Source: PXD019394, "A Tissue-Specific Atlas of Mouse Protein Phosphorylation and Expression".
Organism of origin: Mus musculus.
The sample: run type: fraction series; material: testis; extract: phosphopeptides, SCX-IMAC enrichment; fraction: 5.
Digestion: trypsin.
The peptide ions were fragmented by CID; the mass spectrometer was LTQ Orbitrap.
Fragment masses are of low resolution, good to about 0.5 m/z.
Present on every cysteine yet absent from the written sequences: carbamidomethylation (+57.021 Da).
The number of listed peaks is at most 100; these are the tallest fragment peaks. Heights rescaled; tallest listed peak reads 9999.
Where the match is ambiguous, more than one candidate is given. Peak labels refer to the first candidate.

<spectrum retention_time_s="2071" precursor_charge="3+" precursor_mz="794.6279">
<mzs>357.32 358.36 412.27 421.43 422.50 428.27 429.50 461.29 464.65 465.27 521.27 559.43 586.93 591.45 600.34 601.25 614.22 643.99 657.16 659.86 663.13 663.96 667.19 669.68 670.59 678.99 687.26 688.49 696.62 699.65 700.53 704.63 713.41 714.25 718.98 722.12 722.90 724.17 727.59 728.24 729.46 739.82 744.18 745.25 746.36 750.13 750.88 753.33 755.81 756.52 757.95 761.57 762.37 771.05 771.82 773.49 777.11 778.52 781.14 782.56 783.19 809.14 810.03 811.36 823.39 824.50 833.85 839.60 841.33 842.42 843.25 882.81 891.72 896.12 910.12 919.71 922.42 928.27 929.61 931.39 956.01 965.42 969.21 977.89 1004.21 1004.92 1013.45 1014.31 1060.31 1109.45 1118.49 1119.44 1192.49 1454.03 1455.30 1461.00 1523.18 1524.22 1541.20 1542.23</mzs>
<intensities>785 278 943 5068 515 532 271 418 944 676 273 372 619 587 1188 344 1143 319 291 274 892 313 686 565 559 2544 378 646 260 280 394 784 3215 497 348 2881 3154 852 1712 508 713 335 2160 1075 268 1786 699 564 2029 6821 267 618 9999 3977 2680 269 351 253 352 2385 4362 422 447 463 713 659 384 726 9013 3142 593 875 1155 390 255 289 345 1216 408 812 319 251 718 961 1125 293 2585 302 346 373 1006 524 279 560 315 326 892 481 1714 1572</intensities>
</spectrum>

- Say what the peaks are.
  - y6+, 600.34
- y7+ +S, 687.26
- y8+ +G, 744.18
- y9+ +P, 841.33
- y9++, 421.43
- y10+ +S, 928.27
- y10++, 464.65
- y18++, 931.39
- b7+, 896.12
- b11++, 663.13
- b12++ +E, 727.59
- b13+ +S, 1541.20
- b13++, 771.05
- b16++ +PGS, 891.72
- b18++ +GD, 977.89
- b19++ +A, 1013.45
- b21++ +PL, 1118.49
- b11-H3PO4++, 614.22
- b13-H2O+, 1523.18
- b13-H3PO4++, 722.12
- b16-H2O++, 882.81
- b19-H2O++, 1004.21
- precursor-H3PO4+++, 762.37
- y6+ iso1, 601.25
- y8+ iso1, 745.25
- y9+ iso1, 842.42
- b13-H2O+ iso1, 1524.22
- b13+ iso1, 1542.23

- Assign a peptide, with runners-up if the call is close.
  1) S[+79.9663]GS[+79.9663]EDEMKDADESPGSGDAPLK (prob. 99%)

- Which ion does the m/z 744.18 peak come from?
  Peak m/z 744.18 -> y8+: the last 8 residues (GSGDAPLK), charge 1+.

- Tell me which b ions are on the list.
  b7, b11, b12, b13, b16, b18, b19 and b21.